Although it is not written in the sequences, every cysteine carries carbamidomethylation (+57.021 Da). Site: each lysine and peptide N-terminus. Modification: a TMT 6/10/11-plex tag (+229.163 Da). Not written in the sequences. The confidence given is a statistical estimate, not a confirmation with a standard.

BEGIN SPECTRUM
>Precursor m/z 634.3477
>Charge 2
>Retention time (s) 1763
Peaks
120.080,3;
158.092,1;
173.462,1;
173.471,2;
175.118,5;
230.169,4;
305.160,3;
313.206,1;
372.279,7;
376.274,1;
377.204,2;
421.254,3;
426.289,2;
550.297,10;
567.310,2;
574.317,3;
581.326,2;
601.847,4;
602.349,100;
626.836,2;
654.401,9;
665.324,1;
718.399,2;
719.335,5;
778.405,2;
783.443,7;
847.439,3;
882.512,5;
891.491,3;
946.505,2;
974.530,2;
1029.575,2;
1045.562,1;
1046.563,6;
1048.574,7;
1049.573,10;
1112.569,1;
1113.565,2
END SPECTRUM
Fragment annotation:
175.118  y1
421.254  y3
550.297  y4
665.324  y5
778.405  y6
891.491  y7
377.204  b1
718.399  b4
847.439  b5
946.505  b6
158.092  y1-17
305.160  y2-17
426.289  b2-64
654.401  b4-64
783.443  b5-64
882.512  b6-64
1029.575  b7-64
602.349  p-64^2+
120.080  imm. F
230.169  cleaved tag
Suggested sequence: M(+15.99)ILDEVFR 99%
PTMs: oxidation on M1; Intensity explained: 74%; Bond coverage: 7 of 7; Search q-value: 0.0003

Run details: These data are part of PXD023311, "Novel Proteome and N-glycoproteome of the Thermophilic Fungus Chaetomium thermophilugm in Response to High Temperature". Source species: Thermochaetoides thermophila. Proteolysis was carried out with trypsin. Mass spectrometer Q Exactive Plus, fragmentation HCD.